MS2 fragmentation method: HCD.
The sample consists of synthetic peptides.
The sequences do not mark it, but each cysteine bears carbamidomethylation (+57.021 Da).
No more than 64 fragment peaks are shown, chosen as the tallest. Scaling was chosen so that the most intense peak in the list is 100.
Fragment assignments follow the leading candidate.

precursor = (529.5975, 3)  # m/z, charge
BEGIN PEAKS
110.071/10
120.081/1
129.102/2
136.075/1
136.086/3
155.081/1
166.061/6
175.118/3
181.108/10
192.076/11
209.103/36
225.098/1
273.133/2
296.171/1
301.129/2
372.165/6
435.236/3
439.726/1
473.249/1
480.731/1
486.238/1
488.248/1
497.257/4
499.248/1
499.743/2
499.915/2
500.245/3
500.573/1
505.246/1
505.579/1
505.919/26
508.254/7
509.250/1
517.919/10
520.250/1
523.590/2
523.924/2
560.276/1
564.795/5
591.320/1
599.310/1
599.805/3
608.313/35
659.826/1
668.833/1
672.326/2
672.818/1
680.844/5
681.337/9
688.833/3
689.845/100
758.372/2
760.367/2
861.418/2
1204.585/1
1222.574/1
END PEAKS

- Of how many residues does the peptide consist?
  The peptide has 13 residues.

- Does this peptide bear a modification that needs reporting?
  The answer is no.

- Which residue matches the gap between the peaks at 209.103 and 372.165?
  The gap is 163.062, which matches tyrosine (Y), residue mass 163.063.

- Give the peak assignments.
  175.118  y1
435.236  y3
296.171  y4(2+)
439.726  y7(2+)
508.254  y8(2+)
564.795  y9(2+)
608.313  y10(2+)
689.845  y11(2+)
758.372  y12(2+)
505.919  y12(3+)
209.103  b2
372.165  b3
760.367  y6-NH3
861.418  y7-NH3
499.248  y8-H2O(2+)
499.743  y8-NH3(2+)
599.310  y10-H2O(2+)
599.805  y10-NH3(2+)
680.844  y11-H2O(2+)
681.337  y11-NH3(2+)
181.108  a2
523.590  p-H2O(3+)
523.924  p-NH3(3+)
273.133  HY-CO internal
301.129  HY internal
110.071  imm(H)
136.075  imm(Y)

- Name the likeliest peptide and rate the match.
  AHYSLHTGERPYR [very high, 99%]